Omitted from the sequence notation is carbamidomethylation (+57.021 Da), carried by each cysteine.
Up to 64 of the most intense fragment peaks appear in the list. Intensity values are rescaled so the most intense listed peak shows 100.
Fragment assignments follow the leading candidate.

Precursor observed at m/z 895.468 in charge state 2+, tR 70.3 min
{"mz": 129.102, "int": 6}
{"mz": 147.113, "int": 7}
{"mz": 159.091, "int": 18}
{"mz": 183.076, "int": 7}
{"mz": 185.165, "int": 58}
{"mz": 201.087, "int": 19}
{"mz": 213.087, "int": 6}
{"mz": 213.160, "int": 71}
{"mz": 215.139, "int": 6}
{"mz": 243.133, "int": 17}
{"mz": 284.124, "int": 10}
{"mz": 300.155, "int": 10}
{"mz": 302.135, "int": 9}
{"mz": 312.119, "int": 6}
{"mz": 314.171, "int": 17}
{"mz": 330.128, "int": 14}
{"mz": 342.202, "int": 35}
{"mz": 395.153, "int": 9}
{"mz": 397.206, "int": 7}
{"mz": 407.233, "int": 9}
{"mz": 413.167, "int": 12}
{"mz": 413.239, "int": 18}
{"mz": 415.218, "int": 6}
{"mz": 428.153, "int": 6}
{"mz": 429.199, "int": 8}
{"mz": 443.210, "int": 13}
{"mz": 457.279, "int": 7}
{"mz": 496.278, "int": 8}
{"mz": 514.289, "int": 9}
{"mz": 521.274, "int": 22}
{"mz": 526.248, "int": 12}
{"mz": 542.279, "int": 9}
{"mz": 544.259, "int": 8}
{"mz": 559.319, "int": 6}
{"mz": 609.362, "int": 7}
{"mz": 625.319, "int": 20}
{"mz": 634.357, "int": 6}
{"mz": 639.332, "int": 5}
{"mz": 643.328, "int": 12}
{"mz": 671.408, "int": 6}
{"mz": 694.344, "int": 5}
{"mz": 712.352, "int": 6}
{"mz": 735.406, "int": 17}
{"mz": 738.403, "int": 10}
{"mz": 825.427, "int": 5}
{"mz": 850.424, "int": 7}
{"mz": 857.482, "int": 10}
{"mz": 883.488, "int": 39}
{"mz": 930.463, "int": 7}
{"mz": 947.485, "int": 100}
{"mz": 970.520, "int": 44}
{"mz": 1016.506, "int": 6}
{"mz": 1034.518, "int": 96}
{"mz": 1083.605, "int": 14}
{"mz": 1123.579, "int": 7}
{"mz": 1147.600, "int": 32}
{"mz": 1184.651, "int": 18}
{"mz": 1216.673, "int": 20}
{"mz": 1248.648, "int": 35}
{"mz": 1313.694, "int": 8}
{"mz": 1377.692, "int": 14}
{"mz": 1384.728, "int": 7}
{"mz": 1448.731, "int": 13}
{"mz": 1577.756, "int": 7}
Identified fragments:
129.102  y1-H2O
147.113  y1
183.076  internal-EA-H2O
185.165  a2
201.087  internal-EA
213.087  internal-PD
213.160  b2
215.139  internal-TL
243.133  internal-LE
284.124  internal-AET-H2O
302.135  internal-AET
312.119  internal-EAE-H2O
314.171  internal-LEA
330.128  internal-EAE
342.202  b3
407.233  y3
413.239  b4
415.218  internal-AETL
443.210  internal-LEAE
457.279  y4-CH4SO
514.289  a5
521.274  y4
542.279  b5
625.319  b6-H2O
634.357  y5
643.328  b6
671.408  y6-CH4SO
735.406  y6
738.403  b7-H2O
825.427  b8-H2O
883.488  y8-CH4SO
930.463  y8-NH3
947.485  y8
970.520  y9-CH4SO
1016.506  y9-H2O
1034.518  y9
1083.605  y10-CH4SO
1147.600  y10
1184.651  y11-CH4SO
1248.648  y11
1313.694  y12-CH4SO
1377.692  y12
1384.728  y13-CH4SO
1448.731  y13
1577.756  y14
Suggested sequence: VLEAETLSPDTLNM[Oxidation]LK
Match probability: 0.99
Calculated monoisotopic mass: 1788.9179 Da; Matched intensity: 84%; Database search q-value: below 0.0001; Source protein: Uncharacterized protein (Esi_0082_0080, D8LTE0)

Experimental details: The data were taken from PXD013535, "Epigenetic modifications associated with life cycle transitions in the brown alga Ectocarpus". The sample was prepared from Ectocarpus siliculosus. Conditions of this sample: strain: Ec32; material: histones from isolated nuclei; extract: acid-extracted histones, SDS-PAGE gel band, protease digest. Proteins were digested with trypsin. MS instrument: Q Exactive HF-X | fragmentation: HCD.